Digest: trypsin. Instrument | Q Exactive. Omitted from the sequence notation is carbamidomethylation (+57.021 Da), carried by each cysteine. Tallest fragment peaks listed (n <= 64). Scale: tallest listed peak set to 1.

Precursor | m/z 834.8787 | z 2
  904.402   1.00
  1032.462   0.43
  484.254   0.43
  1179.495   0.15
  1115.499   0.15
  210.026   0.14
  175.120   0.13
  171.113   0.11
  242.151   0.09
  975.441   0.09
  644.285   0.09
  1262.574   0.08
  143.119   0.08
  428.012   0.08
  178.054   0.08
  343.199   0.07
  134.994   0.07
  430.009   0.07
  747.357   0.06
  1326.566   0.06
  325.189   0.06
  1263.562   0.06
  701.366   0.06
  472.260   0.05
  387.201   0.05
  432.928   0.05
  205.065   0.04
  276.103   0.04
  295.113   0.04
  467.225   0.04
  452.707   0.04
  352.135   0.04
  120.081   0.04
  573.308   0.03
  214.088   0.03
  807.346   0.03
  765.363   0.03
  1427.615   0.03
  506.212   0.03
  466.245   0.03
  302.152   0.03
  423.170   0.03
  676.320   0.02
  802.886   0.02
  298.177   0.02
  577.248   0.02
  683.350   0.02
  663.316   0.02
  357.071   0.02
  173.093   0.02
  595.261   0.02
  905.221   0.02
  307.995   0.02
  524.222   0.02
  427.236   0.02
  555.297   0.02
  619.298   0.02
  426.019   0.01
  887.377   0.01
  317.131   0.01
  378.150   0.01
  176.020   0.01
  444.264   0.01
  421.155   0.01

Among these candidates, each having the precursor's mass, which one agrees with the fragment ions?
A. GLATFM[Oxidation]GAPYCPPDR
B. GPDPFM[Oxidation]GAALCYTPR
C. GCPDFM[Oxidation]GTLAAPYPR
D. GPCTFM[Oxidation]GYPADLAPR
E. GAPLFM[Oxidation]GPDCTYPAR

(A)

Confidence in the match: 99%
Fragment assignments: 120.081 Imm-F; 143.119 a2+; 171.113 b2+; 173.093 internal AT; 175.120 y1+; 205.065 internal M[Oxidation]G; 242.151 b3+; 276.103 internal M[Oxidation]GA; 295.113 internal FM[Oxidation]; 325.189 b4-H2O+; 343.199 b4+; 352.135 internal FM[Oxidation]G; 387.201 y3+; 421.155 internal PYC; 423.170 internal FM[Oxidation]GA; 452.707 y7++; 466.245 y4-H2O+; 467.225 y4-NH3+; 472.260 b5-H2O+; 484.254 y4+; 573.308 b6-CH4SO+; 619.298 b6-H2O+; 644.285 y5+; 676.320 b7-H2O+; 701.366 b8-CH4SO+; 747.357 b8-H2O+; 765.363 b8+; 802.886 precursor-CH4SO++; 807.346 y6+; 887.377 y7-NH3+; 904.402 y7+; 975.441 y8+; 1032.462 y9+; 1115.499 y10-CH4SO+; 1179.495 y10+; 1262.574 y11-CH4SO+; 1326.566 y11+; 1427.615 y12+